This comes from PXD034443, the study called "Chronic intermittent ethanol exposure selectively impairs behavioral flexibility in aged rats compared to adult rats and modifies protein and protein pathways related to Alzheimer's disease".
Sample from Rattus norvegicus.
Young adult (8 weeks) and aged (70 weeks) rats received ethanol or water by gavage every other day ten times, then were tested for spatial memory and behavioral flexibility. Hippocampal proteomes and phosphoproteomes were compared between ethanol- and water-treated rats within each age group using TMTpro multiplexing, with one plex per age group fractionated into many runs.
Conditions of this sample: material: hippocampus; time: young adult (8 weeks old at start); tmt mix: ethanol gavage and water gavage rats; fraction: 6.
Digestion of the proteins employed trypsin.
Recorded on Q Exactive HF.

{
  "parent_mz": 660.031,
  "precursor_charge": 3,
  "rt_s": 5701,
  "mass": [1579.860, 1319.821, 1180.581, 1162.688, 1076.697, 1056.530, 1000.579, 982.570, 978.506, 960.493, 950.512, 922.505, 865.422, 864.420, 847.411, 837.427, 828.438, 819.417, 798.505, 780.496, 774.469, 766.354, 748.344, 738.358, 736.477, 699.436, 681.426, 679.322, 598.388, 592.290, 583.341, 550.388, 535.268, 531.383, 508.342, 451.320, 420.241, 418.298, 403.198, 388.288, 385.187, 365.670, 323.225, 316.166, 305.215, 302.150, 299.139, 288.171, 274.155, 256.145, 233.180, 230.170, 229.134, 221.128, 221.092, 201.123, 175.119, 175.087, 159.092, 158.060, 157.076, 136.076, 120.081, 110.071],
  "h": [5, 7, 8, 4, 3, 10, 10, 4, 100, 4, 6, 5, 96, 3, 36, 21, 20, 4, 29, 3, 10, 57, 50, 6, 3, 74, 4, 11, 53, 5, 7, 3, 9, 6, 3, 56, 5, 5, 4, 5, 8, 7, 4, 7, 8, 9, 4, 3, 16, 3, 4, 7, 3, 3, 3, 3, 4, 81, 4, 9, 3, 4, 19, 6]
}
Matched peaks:
ion	m/z
y1 +K(tmtpro)	451.320
y2 +F	598.388
y3 +T	699.436
y4 +V	798.505
y5 +W(ox)	1000.579
b1 +(tmtpro)-D	420.241
b2 +D	535.268
b3 +G	592.290
b4 +S	679.322
b5 +S	766.354
b6 +V	865.422
b7 +I	978.506
b8 +W(ox)	1180.581
y3-H2O	681.426
y4-H2O	780.496
y5-H2O	982.570
b5-H2O	748.344
b6-H2O	847.411
b7-H2O	960.493
a5	738.358
a6	837.427
a7	950.512
int VT	201.123
int W(ox)V-CO	274.155
int IW(ox)-CO	288.171
int W(ox)V	302.150
int IW(ox)	316.166
int W(ox)VT-H2O	385.187
int W(ox)VT	403.198
imm(F)	120.081
imm(W)	159.092
intact tag	305.215
Sequence: (tmtpro)-DDGSSVIW(ox)VTFK(tmtpro) 90%
PTMs: a TMTpro tag on the N-terminus, oxidation on W8 and a TMTpro tag on K12; Chemical formula: C78[13C]14H142N16[15N]4O27; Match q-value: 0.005; Source protein: Coactosin-like protein (Cotl1, B0BNA5); Residues: 19-30; Measured neutral mass: 1977.071 Da